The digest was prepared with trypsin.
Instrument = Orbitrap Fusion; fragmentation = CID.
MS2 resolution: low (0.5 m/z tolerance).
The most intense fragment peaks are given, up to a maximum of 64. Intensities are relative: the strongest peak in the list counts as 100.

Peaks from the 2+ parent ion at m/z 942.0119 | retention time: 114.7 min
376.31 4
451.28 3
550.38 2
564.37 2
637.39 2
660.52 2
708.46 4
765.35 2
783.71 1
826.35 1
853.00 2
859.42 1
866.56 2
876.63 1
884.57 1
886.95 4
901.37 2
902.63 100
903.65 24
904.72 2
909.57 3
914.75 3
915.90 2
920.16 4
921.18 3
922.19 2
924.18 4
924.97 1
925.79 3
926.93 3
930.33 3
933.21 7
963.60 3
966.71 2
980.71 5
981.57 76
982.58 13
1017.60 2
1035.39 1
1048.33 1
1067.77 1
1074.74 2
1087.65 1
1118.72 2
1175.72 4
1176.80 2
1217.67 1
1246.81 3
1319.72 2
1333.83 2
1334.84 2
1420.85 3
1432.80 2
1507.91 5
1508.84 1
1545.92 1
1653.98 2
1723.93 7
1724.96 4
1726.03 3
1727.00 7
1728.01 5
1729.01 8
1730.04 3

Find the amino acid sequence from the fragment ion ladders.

Converting the precursor at m/z 942.0119 (2+) to neutral mass gives 1882.009 Da.

y fragments, read from the C-terminus, starting with one water and one proton (19.018):
y(n) 451.28: +432.26 = a gap consistent with K(+304.21)
y(n) 902.63: +451.35 = an unread stretch
y(n) 1017.60: +114.97 = D
y(n) 1175.72: +158.12 = a gap that may be A + S, or G + T (this step gives no order)
y(n) 1246.81: +71.09 = A
y(n) 1333.83: +87.02 = S
y(n) 1420.85: +87.02 = S
y(n) 1507.91: +87.06 = S
Mass difference, last y ion to MH+: 375.11 = A with the terminal +304.21

b series, read from the N-terminus, beginning at a proton (1.007):
b1 376.31: +375.30 = A with the terminal +304.21
b3 550.38: +174.07 = a gap consistent with S + S
b4 637.39: +87.01 = S
b5 708.46: +71.07 = A
b6 765.35: +56.89 = G
b7 866.56: +101.21 = T
b8 981.57: +115.01 = D
b(n) 1319.72: +338.15 = an unread stretch
b(n) 1432.80: +113.08 = L/I
b(n) 1545.92: +113.12 = L/I
Going from the last b ion to the whole peptide (MH+ minus water): 319.09 = a gap that may be R + Y (this step gives no order)

That gives [+304.2071]-ASSSAGTD<gap 338.15>LL<gap 319.09>; these steps do not settle the rest. L is written for L/I.

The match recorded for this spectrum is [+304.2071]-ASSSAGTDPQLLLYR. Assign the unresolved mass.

PQL accounts for the 338.15 gap (calc. 338.195).
YR accounts for the 319.09 gap (calc. 319.164).
The peptide's calculated mass is 1882.012 Da.

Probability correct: 99%
What each peak is:
376.31,b1
451.28,y3
550.38,b3
637.39,b4
708.46,b5
765.35,b6
866.56,b7
902.63,y7
903.65,y7 isotope
933.21,precursor-H2O^2+
963.60,b8-H2O
981.57,b8
982.58,b8 isotope
1017.60,y8
1175.72,y10
1176.80,y10 isotope
1246.81,y11
1319.72,b11
1333.83,y12
1334.84,y12 isotope
1420.85,y13
1432.80,b12
1507.91,y14
1508.84,y14 isotope
1545.92,b13